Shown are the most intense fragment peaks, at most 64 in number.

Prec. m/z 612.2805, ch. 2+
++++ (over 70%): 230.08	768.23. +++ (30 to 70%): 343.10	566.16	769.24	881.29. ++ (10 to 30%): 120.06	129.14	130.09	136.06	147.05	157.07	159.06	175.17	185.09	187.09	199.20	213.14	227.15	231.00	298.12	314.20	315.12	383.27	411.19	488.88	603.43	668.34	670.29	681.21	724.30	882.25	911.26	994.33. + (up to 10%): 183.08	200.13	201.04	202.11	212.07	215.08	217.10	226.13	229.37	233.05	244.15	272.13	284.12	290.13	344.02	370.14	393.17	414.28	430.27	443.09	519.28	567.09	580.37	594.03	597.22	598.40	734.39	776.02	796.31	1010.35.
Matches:
  DNLISDFEDR | confident
Modified residues: none | Elemental formula: C51H78N14O21 | Theoretical neutral mass: 1222.5466 Da | Share of listed intensity explained: 48% | Bond coverage: 7 of 9 | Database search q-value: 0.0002 | Neutral mass: 1222.546 Da
What each peak is: y1 = 175.17 | y2 = 290.13 | y4 = 566.16 | y5 = 681.21 | y6 = 768.23 | y7 = 881.29 | y8 = 994.33 | b2 = 230.08 | b3 = 343.10 | y1-H2O = 157.07 | y2-H2O = 272.13 | b2-H2O = 212.07 | p-H2O^2+ = 603.43 | Imm-F = 120.06 | y4 M+1 = 567.09 | y6 M+1 = 769.24 | y7 M+1 = 882.25

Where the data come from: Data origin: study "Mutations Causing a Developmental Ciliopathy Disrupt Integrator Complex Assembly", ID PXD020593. Species in the dataset: Drosophila melanogaster and Homo sapiens. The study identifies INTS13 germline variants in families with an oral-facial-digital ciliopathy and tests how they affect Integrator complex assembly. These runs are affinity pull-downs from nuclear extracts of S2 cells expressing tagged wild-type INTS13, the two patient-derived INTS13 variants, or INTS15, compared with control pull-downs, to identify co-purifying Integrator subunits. The sample: strain: S2. The proteins underwent trypsin digestion. Spectra were acquired on Orbitrap Fusion. The fragment scans are low resolution (about ±0.5 m/z).